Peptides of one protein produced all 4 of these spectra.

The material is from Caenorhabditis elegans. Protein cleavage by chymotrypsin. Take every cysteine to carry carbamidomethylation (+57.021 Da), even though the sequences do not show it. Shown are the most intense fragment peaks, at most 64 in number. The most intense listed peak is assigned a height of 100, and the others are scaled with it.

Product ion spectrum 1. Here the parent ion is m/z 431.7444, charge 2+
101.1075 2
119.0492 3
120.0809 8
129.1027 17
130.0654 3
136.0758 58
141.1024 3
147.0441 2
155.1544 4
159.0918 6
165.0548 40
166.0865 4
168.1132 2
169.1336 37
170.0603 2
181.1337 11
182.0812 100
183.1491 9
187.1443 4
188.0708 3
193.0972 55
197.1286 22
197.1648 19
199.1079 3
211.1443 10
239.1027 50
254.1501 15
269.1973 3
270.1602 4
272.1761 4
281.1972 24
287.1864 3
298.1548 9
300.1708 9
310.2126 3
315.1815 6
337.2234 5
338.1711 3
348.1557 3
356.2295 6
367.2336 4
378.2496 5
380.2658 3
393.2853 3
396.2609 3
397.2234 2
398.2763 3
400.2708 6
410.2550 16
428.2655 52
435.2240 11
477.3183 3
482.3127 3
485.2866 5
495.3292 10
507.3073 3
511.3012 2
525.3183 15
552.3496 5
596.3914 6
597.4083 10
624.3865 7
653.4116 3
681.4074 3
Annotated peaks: 182.0812 y1 +Y | 239.1027 y2 +G | 338.1711 y3 +V | 435.2240 y4 +P | 315.1815 b2 +KW | 428.2655 b3 +L | 525.3183 b4 +P | 624.3865 b5 +V | 681.4074 b6 +G | 298.1548 b2-NH3 | 410.2550 b3-H2O | 507.3073 b4-H2O | 101.1075 a1 | 287.1864 a2 | 400.2708 a3 | 596.3914 a5 | 653.4116 a6 | 169.1336 int. PV-CO | 183.1491 int. LP-CO | 197.1286 int. PV | 211.1443 int. LP | 254.1501 int. PVG | 272.1761 int. WL-CO | 300.1708 int. WL | 310.2126 int. LPV | 367.2336 int. LPVG | 397.2234 int. WLP | 136.0758 imm(Y) | 159.0918 imm(W)
First choice: KWLPVGY - 0.99

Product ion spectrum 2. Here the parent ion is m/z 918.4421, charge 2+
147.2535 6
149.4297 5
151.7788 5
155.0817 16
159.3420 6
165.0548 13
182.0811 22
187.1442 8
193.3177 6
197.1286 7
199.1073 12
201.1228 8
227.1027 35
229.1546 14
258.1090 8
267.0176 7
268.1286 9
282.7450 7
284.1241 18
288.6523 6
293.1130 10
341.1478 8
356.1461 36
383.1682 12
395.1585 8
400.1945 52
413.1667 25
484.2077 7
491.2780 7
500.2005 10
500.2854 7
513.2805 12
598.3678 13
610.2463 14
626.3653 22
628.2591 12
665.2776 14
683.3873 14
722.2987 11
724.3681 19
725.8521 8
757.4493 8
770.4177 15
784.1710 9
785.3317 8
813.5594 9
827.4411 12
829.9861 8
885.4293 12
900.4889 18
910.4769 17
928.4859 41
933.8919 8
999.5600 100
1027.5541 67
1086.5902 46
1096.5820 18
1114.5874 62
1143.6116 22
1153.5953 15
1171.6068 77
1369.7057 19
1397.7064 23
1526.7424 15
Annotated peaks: 182.0811 y1 +Y | 665.2776 y6 | 722.2987 y7 +G | 400.1945 b4 | 513.2805 b5 +L | 626.3653 b6 +L | 683.3873 b7 +G | 770.4177 b8 +S | 827.4411 b9 +G | 928.4859 b10 +T | 1027.5541 b11 +V | 1114.5874 b12 +S | 1171.6068 b13 +G | 1397.7064 b15 +PE | 1526.7424 b16 +E | 383.1682 b4-NH3 | 910.4769 b10-H2O | 1096.5820 b12-H2O | 1153.5953 b13-H2O | 598.3678 a6 | 900.4889 a10 | 999.5600 a11 | 1086.5902 a12 | 1143.6116 a13 | 1369.7057 a15 | 155.0817 int. GP | 199.1073 int. PE-CO | 201.1228 int. TV | 227.1027 int. PE | 258.1090 int. EGA | 284.1241 int. GPE | 356.1461 int. PEE | 413.1667 int. GPEE | 484.2077 int. PEEGA
First choice: RAGDLLGSGTVSGPEEGAY - 0.99

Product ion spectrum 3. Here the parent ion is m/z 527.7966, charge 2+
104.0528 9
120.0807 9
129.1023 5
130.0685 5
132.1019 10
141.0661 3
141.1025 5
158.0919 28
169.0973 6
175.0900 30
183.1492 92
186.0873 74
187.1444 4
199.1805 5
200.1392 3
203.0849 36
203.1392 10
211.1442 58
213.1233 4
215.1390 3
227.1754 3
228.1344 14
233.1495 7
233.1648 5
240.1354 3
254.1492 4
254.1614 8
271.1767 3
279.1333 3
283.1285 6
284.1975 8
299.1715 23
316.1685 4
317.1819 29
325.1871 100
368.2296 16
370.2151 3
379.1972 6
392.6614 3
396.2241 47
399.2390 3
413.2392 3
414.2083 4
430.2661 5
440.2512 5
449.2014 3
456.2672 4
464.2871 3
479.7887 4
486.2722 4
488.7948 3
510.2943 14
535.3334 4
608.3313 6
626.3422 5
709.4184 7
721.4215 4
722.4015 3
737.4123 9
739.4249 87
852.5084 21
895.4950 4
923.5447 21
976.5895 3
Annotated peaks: 132.1019 y1 +L | 486.2722 y4 +PAW | 739.4249 y6 +PR | 370.2151 y6++ | 852.5084 y7 +L | 923.5447 y8 +A | 203.0849 b2 +MA | 316.1685 b3 +L | 737.4123 b7 | 722.4015 y6-NH3 | 175.0900 a2 | 709.4184 a7 | 608.3313 int. PRPAW | 104.0528 imm(M)
First choice: MALPRPAWL - 0.99

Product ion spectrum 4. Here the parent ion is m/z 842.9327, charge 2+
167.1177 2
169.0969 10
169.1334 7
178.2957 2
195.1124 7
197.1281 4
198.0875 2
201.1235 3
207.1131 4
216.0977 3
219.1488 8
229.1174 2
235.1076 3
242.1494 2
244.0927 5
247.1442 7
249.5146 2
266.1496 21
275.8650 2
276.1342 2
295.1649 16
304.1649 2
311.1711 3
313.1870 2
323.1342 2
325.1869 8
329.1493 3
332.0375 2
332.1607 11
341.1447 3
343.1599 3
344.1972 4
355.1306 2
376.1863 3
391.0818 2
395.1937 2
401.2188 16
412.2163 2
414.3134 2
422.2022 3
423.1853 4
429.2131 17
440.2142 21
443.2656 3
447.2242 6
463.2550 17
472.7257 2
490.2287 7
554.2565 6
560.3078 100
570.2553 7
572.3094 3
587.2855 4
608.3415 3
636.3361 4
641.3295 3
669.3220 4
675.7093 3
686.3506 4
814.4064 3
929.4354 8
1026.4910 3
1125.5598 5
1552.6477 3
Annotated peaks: 295.1649 y2 +YL | 463.2550 y4 +PA | 560.3078 y5 +P | 247.1442 b2 +FV | 376.1863 b3 +E | 490.2287 b4 +N | 587.2855 b5 +P | 686.3506 b6 +V | 814.4064 b7 +Q | 929.4354 b8 +D | 1026.4910 b9 +P | 1125.5598 b10 +V | 570.2553 b5-NH3 | 669.3220 b6-NH3 | 219.1488 a2 | 167.1177 int. PP-CO | 169.0969 int. PA | 169.1334 int. PV-CO | 195.1124 int. PP | 197.1281 int. PV | 201.1235 int. VE-CO | 207.1131 int. AY-CO | 216.0977 int. EN-CO | 229.1174 int. VE | 235.1076 int. AY | 244.0927 int. EN | 266.1496 int. PPA | 311.1711 int. NPV | 323.1342 int. ENP-H2O | 325.1869 int. PVQ | 332.1607 int. PAY | 341.1447 int. ENP | 343.1599 int. VEN | 429.2131 int. PPAY | 440.2142 int. VENP | 636.3361 int. PVQDPV
First choice: FVENPVQDPVPPAYL - 0.99

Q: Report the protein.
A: Fumarylacetoacetase (fah-1, Q94272).

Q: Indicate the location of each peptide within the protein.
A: MALPRPAWL (72-80), KWLPVGY (154-160), FVENPVQDPVPPAYL (275-289), RAGDLLGSGTVSGPEEGAY (343-361).

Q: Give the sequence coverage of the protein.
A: They cover 50 of 418 residues (12%).